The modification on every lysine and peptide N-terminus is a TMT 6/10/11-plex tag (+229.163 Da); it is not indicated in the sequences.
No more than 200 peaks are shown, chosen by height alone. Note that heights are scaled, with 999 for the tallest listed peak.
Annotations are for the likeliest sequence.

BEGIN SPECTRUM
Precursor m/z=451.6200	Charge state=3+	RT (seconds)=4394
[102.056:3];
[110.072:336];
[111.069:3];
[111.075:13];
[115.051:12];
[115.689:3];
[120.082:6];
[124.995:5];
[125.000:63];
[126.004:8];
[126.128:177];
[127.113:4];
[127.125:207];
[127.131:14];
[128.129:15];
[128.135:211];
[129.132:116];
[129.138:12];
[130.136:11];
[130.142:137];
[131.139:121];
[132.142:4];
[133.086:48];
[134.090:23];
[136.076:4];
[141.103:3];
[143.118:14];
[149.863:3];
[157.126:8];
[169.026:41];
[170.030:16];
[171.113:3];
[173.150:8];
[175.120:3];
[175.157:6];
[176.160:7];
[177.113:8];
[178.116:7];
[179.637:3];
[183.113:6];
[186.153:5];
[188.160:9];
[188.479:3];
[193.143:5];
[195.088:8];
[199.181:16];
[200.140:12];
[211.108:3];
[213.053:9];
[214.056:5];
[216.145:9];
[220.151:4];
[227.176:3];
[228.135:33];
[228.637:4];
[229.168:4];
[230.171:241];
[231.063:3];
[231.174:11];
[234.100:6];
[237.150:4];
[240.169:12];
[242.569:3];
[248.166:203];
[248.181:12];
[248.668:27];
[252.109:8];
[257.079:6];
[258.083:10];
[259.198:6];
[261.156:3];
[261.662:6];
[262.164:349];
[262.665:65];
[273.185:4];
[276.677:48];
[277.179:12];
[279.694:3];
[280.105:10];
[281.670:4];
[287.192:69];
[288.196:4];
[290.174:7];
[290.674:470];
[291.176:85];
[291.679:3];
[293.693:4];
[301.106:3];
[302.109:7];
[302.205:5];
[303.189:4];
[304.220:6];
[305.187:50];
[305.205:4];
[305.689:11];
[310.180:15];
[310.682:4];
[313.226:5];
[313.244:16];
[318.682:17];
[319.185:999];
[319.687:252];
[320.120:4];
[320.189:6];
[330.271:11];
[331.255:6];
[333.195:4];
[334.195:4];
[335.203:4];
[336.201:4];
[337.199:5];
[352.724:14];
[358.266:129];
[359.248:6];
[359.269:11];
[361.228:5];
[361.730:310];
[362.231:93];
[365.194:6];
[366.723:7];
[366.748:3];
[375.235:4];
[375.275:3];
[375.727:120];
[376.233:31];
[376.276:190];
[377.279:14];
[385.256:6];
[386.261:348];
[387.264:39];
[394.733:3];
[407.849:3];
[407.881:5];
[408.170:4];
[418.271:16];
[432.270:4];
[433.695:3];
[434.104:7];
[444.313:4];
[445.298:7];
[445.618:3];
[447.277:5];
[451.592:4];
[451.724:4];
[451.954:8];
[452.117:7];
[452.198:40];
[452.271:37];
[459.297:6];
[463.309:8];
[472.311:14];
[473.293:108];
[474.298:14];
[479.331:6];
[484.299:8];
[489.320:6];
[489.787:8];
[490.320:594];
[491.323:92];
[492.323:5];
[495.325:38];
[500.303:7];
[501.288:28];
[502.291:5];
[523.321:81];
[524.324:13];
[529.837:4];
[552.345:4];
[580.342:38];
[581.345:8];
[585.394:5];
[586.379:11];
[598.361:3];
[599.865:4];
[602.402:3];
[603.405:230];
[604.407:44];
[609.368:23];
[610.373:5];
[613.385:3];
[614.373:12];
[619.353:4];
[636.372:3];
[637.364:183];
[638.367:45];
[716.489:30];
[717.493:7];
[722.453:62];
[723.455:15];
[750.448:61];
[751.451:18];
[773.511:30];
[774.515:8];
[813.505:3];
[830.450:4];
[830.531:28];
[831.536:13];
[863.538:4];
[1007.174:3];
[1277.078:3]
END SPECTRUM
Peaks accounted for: 376.276 y1 | 490.320 y2 | 603.405 y3 | 302.205 y3^2 | 716.489 y4 | 773.511 y5 | 830.531 y6 | 484.299 y7^2 | 287.192 b1 | 386.261 b2 | 523.321 b3 | 262.164 b3^2 | 580.342 b4 | 290.674 b4^2 | 637.364 b5 | 319.185 b5^2 | 750.448 b6 | 375.727 b6^2 | 863.538 b7 | 432.270 b7^2 | 359.248 y1-NH3 | 472.311 y2-H2O | 473.293 y2-NH3 | 237.150 y2-NH3^2 | 585.394 y3-H2O | 586.379 y3-NH3 | 293.693 y3-NH3^2 | 813.505 y6-NH3 | 281.670 b4-H2O^2 | 619.353 b5-H2O | 310.180 b5-H2O^2 | 366.723 b6-H2O^2 | 259.198 a1 | 358.266 a2 | 495.325 a3 | 552.345 a4 | 609.368 a5 | 722.453 a6 | 445.618 parent-H2O^3 | 115.051 internal GG | 143.118 internal GI-CO | 171.113 internal GI | 195.088 internal HG | 199.181 internal IL-CO | 200.140 internal LN-CO | 227.176 internal IL | 228.135 internal LN | 252.109 internal HGG | 365.194 internal HGGI | 110.072 imm H | 230.171 tag ion | 126.128 tag reporter | 127.125 tag reporter | 127.131 tag reporter | 128.129 tag reporter | 128.135 tag reporter | 129.132 tag reporter | 129.138 tag reporter | 130.136 tag reporter | 130.142 tag reporter | 131.139 tag reporter | 111.075 imm H isotope | 132.142 tag reporter isotope | 231.174 tag ion isotope | 262.665 b3^2 isotope | 288.196 b1 isotope | 291.176 b4^2 isotope | 291.679 b4^2 2nd isotope | 310.682 b5-H2O^2 isotope | 319.687 b5^2 isotope | 320.189 b5^2 2nd isotope | 359.269 a2 isotope | 377.279 y1 isotope | 387.264 b2 isotope | 474.298 y2-NH3 isotope | 491.323 y2 isotope | 492.323 y2 2nd isotope | 524.324 b3 isotope | 581.345 b4 isotope | 604.407 y3 isotope | 610.373 a5 isotope | 638.367 b5 isotope | 717.493 y4 isotope | 723.455 a6 isotope | 751.451 b6 isotope | 774.515 y5 isotope | 831.536 y6 isotope
Call: GVHGGILNK, 0.50; alternatively GVHGGLINK, 0.50
Measured neutral mass: 1351.838 Da

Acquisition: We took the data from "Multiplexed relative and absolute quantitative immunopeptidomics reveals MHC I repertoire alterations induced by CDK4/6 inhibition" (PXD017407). Biological source: Homo sapiens. The sample: strain: SK-MEL-28; material: cultured cells; extract: MHC class I immunoprecipitated peptides. Protease used: trypsin. Instrument = Q Exactive HF; fragmentation = HCD.